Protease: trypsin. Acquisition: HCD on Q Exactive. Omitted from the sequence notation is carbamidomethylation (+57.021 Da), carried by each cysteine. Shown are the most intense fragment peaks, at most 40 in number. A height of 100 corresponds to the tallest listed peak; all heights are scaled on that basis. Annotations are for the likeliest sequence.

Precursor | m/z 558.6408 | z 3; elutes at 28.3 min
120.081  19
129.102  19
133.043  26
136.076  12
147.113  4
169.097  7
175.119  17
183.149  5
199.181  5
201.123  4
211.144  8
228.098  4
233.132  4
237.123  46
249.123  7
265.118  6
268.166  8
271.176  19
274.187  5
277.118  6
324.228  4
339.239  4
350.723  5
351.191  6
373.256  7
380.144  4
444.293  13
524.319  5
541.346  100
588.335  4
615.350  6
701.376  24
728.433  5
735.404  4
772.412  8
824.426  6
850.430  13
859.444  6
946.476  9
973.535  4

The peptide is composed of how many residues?
15 residues.

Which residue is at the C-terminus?
R = arginine.

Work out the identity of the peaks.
{"y1 +R": 175.119, "y2 +V": 274.187, "y3 +V": 373.256, "y4 +A": 444.293, "y5 +P": 541.346, "y5 2+": 271.176, "y6 +C": 701.376, "y6 2+": 351.191, "y7 +A": 772.412, "y8 +S": 859.444, "y9 +S": 946.476, "b2 +FE": 277.118, "b5 +KPL": 615.350, "b6 +I": 728.433, "b9 +SSA": 973.535, "y5-NH3": 524.319, "a2": 249.123, "internal-PA": 169.097, "internal-PL-CO": 183.149, "internal-IS": 201.123, "internal-PL": 211.144, "internal-PAV": 268.166, "internal-PLI": 324.228, "internal-KPL": 339.239, "imm F": 120.081, "imm C(cam)": 133.043}

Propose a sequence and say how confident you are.
FEKPLISSACPAVVR, 99%

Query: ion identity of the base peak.
The ion y5 gives the peak at m/z 541.346; it corresponds to the last 5 residues (PAVVR), charge 1+.

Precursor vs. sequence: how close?
Expected m/z 558.6396; deviation +2.1 ppm.

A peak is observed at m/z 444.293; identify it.
What appears at m/z 444.293 is y4, namely the last 4 residues (AVVR), charge 1+.